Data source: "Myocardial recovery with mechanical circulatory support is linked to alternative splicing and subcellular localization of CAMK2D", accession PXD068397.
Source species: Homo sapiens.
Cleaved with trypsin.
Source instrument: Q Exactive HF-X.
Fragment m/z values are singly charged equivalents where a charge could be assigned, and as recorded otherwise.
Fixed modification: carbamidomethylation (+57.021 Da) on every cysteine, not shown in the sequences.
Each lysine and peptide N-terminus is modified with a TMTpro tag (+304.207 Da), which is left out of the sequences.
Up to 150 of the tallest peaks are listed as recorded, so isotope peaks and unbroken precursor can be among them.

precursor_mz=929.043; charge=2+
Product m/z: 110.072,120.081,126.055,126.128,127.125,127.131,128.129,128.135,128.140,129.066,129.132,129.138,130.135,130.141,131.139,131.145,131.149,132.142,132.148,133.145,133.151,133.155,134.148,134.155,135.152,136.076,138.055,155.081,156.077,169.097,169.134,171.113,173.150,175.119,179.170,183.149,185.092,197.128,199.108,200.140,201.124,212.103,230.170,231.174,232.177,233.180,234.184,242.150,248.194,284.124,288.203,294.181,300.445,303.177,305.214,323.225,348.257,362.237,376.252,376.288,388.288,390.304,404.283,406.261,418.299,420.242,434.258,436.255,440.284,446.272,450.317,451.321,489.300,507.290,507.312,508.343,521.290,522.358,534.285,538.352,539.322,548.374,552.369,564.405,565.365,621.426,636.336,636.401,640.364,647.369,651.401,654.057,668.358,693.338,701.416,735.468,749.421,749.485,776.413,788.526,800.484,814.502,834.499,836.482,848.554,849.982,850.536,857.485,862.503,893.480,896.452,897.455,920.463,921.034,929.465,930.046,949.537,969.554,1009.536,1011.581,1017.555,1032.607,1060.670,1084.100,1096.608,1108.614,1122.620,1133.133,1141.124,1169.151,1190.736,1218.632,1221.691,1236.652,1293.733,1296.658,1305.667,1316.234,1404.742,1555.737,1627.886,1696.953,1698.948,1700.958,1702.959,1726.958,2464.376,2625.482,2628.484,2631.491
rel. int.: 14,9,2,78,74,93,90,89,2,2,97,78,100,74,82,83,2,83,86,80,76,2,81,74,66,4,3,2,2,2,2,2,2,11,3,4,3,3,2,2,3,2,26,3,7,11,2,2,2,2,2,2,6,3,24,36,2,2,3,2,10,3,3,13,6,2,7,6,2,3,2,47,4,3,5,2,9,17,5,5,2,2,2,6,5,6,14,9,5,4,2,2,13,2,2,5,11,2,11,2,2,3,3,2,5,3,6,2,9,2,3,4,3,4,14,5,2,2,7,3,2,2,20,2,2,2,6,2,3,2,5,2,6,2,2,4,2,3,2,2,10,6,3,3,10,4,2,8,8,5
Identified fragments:
- 120.081: imm F
- 126.128: reporter
- 127.125: reporter
- 127.131: reporter
- 128.129: reporter
- 128.135: reporter
- 128.140: reporter
- 129.132: reporter
- 129.138: reporter
- 130.135: reporter
- 130.141: reporter
- 131.139: reporter
- 131.145: reporter
- 131.149: reporter
- 132.142: reporter
- 132.148: reporter
- 133.145: reporter
- 133.151: reporter
- 133.155: reporter
- 134.148: reporter
- 134.155: reporter
- 135.152: reporter
- 305.214: tag ion
- 406.261: a1+
- 434.258: b1+
- 451.321: y1+
- 521.290: b2+
- 565.365: y2+
- 636.401: y3+
- 640.364: a3+
- 668.358: b3+
- 735.468: y4+
- 848.554: y5+
- 896.452: b5+
- 1009.536: b6+
- 1122.620: b7+
- 1221.691: b8+
Leading candidate: ESFPMILVANK
Est. probability: 99%
Modified residues: only the fixed ones
Explained intensity: 76%
Cleavages seen: 9 of 10
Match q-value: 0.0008
Source protein: Ras-related protein M-Ras (MRAS, O14807)
Taxon: Homo sapiens
Neutral mass: 1856.071 Da
Residues whose order the peaks leave open: P4-M5